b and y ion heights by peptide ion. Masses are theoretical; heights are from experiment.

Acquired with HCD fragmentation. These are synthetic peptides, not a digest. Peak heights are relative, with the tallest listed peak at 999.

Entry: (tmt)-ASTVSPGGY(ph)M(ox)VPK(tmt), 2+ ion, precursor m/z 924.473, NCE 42
[301.207,180] "b1"; [376.276,140] "y1"; [388.239,180] "b2"; [473.328,999] "y2"; [489.287,390] "b3"; [572.397,70] "y3"; [588.355,310] "b4"; [675.387,340] "b5"
[829.462,30] "b7"; [886.483,50] "b8"; [1129.513,30] "b9"

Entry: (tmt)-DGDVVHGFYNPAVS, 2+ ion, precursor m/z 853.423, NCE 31
[205.118,20] "y2"; [373.208,120] "y4"; [455.235,350] "b7++"; [487.251,10] "y5"; [528.769,310] "b8++"; [610.301,250] "b9++"; [616.314,230] "b4"; [667.322,999] "b10++"
[715.382,160] "b5"; [715.849,340] "b11++"; [751.367,400] "b12++"; [797.383,50] "y7"; [800.901,90] "b13++"; [852.441,130] "b6"; [909.463,50] "b7"; [1056.531,70] "b8"
[1219.594,40] "b9"; [1333.637,60] "b10"

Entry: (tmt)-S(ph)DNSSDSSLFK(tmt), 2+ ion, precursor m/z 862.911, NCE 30
[376.276,859] "y1"; [397.169,220] "b1"; [512.195,290] "b2"; [523.344,559] "y2"; [626.238,120] "b3"; [636.428,230] "y3"; [713.270,30] "b4"; [723.460,200] "y4"
[810.492,999] "y5"; [915.329,270] "b6"; [925.519,120] "y6"; [1012.551,160] "y7"; [1099.583,150] "y8"; [1213.626,340] "y9"; [1328.653,120] "y10"; [1349.546,60] "b10"

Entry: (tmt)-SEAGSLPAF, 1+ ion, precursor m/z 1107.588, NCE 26
[317.202,10] "b1"; [334.176,30] "y3"; [446.245,50] "b2"; [517.282,60] "b3"; [574.303,50] "b4"; [661.335,290] "b5"; [774.419,999] "b6"; [871.472,40] "b7"
[942.509,140] "b8"

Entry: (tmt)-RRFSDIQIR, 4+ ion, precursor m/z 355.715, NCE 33
[175.119,220] "y1"; [181.462,20] "b2+++"; [230.485,50] "b3+++"; [259.496,50] "b4+++"; [265.176,60] "y4++"; [288.203,240] "y2"; [297.838,999] "b5+++"; [378.219,30] "b7+++"
[388.740,40] "b4++"; [416.262,180] "y3"; [446.254,310] "b5++"; [502.796,60] "b6++"; [529.346,150] "y4"

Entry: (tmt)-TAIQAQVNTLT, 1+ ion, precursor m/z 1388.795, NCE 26
[331.218,30] "b1"; [402.255,90] "b2"; [515.339,210] "b3"; [643.398,380] "b4"; [714.435,400] "b5"; [842.493,779] "b6"; [874.463,30] "y8"; [941.562,959] "b7"
[987.547,10] "y9"; [1055.605,470] "b8"; [1156.652,639] "b9"; [1269.736,999] "b10"

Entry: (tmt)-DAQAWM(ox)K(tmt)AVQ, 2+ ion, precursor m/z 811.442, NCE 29
[147.076,222] "y1"; [345.197,777] "b1"; [416.234,222] "b2"; [544.293,444] "b3"; [615.330,444] "b4"; [653.355,222] "b7++"; [674.440,111] "y4"; [688.873,666] "b8++"
[738.408,999] "b9++"; [801.409,222] "b5"

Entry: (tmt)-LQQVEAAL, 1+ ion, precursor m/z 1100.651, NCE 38
[203.139,20] "y2"; [343.254,649] "b1"; [471.313,799] "b2"; [599.371,999] "b3"; [698.440,360] "b4"; [827.482,490] "b5"; [898.520,170] "b6"; [969.557,70] "b7"

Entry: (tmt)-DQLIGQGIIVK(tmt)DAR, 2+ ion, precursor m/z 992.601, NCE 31
[175.119,120] "y1"; [246.156,999] "y2"; [345.197,330] "b1"; [361.183,70] "y3"; [473.256,230] "b2"; [586.340,380] "b3"; [643.393,40] "y10++"; [699.424,390] "b4"
[699.935,30] "y11++"; [718.441,80] "y4"; [817.509,70] "y5"; [820.506,410] "y13++"; [870.027,90] "b12++"; [884.504,120] "b6"; [930.593,70] "y6"; [941.525,60] "b7"
[1054.609,70] "b8"; [1100.699,180] "y8"; [1167.693,70] "b9"; [1228.757,60] "y9"; [1266.762,70] "b10"; [1285.779,500] "y10"; [1398.863,160] "y11"; [1511.947,80] "y12"
[1624.020,40] "b11"; [1640.006,90] "y13"; [1739.047,240] "b12"; [1810.084,30] "b13"

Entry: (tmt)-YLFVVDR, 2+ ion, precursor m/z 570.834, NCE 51
[175.119,999] "y1"; [290.146,80] "y2"; [389.214,50] "y3"; [393.234,789] "b1"; [488.283,50] "y4"; [506.318,769] "b2"; [635.351,40] "y5"; [653.386,320] "b3"
[748.435,20] "y6"; [752.454,20] "b4"

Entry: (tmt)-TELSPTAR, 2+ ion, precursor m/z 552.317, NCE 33
[175.119,809] "y1"; [246.156,70] "y2"; [331.218,190] "b1"; [444.257,150] "y4"; [460.260,420] "b2"; [531.289,310] "y5"; [573.345,330] "b3"; [644.373,430] "y6"
[660.377,999] "b4"; [773.415,250] "y7"; [858.477,340] "b6"; [929.514,300] "b7"

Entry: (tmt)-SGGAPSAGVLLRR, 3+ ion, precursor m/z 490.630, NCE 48
[175.119,659] "y1"; [222.656,10] "y3++"; [279.198,20] "y4++"; [317.202,80] "b1"; [328.732,20] "y5++"; [331.220,20] "y2"; [357.243,30] "y6++"; [374.224,130] "b2"
[392.761,20] "y7++"; [431.245,769] "b3"; [436.277,20] "y8++"; [444.304,30] "y3"; [484.804,60] "y9++"; [502.282,999] "b4"; [557.388,100] "y4"; [577.344,10] "y12++"
[599.335,20] "b5"; [686.367,120] "b6"; [713.478,30] "y6"; [757.404,40] "b7"; [784.515,10] "y7"; [814.426,70] "b8"; [871.547,20] "y8"; [913.494,10] "b9"
[968.600,20] "y9"

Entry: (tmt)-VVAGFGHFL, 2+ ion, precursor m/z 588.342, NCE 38
[132.102,10] "y1"; [279.170,150] "y2"; [329.239,300] "b1"; [416.229,70] "y3"; [428.307,220] "b2"; [449.261,350] "b7++"; [473.251,20] "y4"; [499.344,140] "b3"
[522.795,40] "b8++"; [556.366,330] "b4"; [703.434,270] "b5"; [760.456,999] "b6"; [897.514,30] "b7"